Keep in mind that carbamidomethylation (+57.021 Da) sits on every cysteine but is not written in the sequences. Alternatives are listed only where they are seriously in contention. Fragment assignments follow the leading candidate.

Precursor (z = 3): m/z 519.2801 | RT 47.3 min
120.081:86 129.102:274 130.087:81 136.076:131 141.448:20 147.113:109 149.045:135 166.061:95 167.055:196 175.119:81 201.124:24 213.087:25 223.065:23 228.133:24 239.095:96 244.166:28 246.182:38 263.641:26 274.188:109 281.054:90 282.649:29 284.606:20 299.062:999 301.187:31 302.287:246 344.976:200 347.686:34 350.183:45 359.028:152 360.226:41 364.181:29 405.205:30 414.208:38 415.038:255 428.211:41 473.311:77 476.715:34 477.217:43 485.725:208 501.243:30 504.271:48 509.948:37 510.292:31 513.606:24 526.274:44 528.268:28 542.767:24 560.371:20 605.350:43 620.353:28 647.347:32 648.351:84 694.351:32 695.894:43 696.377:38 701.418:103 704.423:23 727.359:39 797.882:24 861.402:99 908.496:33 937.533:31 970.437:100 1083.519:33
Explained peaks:
  147.113 y1 +K
  246.182 y2 +V
  360.226 y3 +N
  473.311 y4 +L
  701.418 y6 +DL
  695.894 y11(2+)
  166.061 b1 +[Formyl]-H
  282.649 b4(2+) +LRE
  727.359 b5 +Y
  364.181 b5(2+)
  428.211 b6(2+) +Q
  970.437 b7 +D
  485.725 b7(2+)
  1083.519 b8 +L
  129.102 y1-H2O
  130.087 y1-NH3
  476.715 b7-H2O(2+)
  477.217 b7-NH3(2+)
  513.606 parent-NH3(3+)
  136.076 immonium Y
Suggested sequence: [Formyl]-HLREYQDLLNVK (highly likely)
Mods: formylation on the N-terminus | Precursor mass error: +1.9 ppm | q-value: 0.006 | Order not shown by the fragments: L2-E4

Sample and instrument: Sample species: Homo sapiens. The sample: material: sural nerve. Cleaved with trypsin. Fragmentation was carried out by HCD, with Q Exactive HF as the instrument.